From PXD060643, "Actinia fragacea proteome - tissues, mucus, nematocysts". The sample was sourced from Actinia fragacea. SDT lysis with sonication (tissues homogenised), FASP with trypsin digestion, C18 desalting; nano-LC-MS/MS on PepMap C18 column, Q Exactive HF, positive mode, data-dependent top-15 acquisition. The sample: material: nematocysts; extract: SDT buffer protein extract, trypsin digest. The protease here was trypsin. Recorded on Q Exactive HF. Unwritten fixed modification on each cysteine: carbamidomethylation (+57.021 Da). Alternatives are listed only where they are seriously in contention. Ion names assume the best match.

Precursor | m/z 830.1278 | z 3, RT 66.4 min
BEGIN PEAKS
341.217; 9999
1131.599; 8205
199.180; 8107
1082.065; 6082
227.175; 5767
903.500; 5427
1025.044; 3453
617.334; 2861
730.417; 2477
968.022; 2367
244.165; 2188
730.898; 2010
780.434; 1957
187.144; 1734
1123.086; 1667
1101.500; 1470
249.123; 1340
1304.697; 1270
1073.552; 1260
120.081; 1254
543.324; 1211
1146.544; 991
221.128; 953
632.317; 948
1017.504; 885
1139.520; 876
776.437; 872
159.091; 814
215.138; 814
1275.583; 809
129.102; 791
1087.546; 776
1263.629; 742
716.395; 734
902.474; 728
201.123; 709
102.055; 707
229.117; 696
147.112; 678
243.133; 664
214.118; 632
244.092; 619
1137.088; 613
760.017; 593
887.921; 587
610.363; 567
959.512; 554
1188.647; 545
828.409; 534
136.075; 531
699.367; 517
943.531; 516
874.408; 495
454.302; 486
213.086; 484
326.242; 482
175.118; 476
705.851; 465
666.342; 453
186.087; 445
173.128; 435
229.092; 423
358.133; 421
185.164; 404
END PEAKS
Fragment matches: {"y20++": 1131.60, "a2": 199.18, "y19++": 1082.07, "b2": 227.18, "y16++": 903.50, "y18++": 1025.04, "y6": 617.33, "y7": 730.42, "y17++": 968.02, "y13++": 730.90, "y14++": 780.43, "int(TI-CO)": 187.14, "y20-NH3++": 1123.09, "y12": 1304.70, "y19-NH3++": 1073.55, "F immonium": 120.08, "int(TI)": 215.14, "int(VN)": 214.12, "int(NQ(+0.98))": 244.09, "y17-NH3++": 959.51, "Y immonium": 136.08, "y9": 943.53, "b3": 326.24, "y1": 175.12, "b6-NH3": 666.34, "int(NN)": 229.09, "int(NNQ(+0.98))": 358.13}
Candidate: LIVNNQ(+0.98)FVVRPTYNVIGTINGR [95%]
Mods: deamidation on Q6 | Chemical formula: C112H182N32O32 | Intensity explained: 62% | Cleavages seen: 12 of 21 | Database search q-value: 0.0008 | Neutral mass: 2487.362 Da | Residues whose order the peaks leave open: F7-V8, P11-Y13, N14-V15, G17-G21